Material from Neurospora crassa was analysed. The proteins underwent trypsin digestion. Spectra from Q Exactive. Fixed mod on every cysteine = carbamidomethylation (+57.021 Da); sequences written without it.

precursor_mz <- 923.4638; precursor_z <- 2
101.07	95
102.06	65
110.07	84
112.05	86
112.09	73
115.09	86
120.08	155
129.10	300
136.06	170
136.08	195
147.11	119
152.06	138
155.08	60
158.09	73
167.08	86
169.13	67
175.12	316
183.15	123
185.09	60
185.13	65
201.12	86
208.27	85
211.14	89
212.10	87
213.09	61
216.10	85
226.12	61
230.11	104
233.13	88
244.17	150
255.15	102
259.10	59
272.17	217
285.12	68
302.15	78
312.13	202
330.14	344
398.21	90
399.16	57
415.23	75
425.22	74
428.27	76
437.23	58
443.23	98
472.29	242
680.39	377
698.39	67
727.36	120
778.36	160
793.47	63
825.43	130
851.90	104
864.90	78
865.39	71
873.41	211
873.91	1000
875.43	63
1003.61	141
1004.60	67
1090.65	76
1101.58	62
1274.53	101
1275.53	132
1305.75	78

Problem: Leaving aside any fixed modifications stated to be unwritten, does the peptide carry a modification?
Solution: Yes. Reportable: phosphorylation on S16.

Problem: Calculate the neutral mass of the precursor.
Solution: A neutral mass of 1844.913 Da follows from (m/z − 1.00728) × 2.

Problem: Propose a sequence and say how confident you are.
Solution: SGGGAISQSPIIPNRS[Phospho]PK
Certainty: secure

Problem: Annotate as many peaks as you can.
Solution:
m/z 680.39: y6-H3PO4
m/z 330.14: b5
m/z 129.10: y1-H2O
m/z 312.13: b5-H2O
m/z 778.36: y6
m/z 244.17: y2
m/z 1003.61: y9-H3PO4
m/z 147.11: y1
m/z 443.23: b6
m/z 101.07: immonium Q
m/z 302.15: a5
m/z 1090.65: y10-H3PO4
m/z 415.23: a6
m/z 425.22: b6-H2O
m/z 112.09: immonium R-NH3
m/z 793.47: y7-H3PO4
m/z 1101.58: y9
m/z 259.10: b4

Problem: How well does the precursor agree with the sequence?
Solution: Calculated m/z 923.4646 implies an error of -0.8 ppm.

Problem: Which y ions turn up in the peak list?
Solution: y1, y2, y6 and y9.

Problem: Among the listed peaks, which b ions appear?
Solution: b4, b5 and b6.

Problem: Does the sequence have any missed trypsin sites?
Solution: Missed after R15; count 1.